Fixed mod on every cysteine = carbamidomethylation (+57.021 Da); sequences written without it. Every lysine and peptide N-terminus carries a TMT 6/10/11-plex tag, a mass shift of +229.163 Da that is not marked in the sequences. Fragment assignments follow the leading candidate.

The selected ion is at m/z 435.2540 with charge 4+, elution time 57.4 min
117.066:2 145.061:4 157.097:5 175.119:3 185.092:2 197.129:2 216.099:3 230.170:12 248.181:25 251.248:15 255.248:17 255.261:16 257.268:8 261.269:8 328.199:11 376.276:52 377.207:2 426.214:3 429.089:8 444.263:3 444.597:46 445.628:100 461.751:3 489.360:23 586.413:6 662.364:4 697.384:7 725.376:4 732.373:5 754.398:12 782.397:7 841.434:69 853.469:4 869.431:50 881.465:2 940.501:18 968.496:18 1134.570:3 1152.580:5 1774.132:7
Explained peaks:
376.276: y1 +K
489.360: y2 +L
586.413: y3 +P
732.373: b6
869.431: b7 +H
968.496: b8 +V
1152.580: b10 +PS
426.214: b7-18^2
1134.570: b10-18
841.434: a7
940.501: a8
230.170: cleaved tag
Hits:
- SGAASEHVPSPLK - high
PTMs: only the fixed ones | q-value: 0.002 | Organism: Cyprinodon variegatus | Observed mass: 1736.987 Da | Stretches of unproven order: S1-E6, P9-S10

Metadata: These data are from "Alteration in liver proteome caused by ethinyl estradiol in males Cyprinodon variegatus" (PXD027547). The origin of the sample is Cyprinodon variegatus. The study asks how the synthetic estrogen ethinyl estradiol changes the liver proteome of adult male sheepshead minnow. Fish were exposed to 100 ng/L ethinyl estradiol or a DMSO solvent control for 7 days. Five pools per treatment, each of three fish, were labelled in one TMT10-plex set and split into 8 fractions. Sample conditions: run type: fraction series; material: liver; sex: male; TMT mix: 5 ethinyl estradiol 100 ng/L pools and 5 solvent control (DMSO) pools; time: 7 days exposure. Proteins were digested with trypsin. Instrument | LTQ Orbitrap Elite.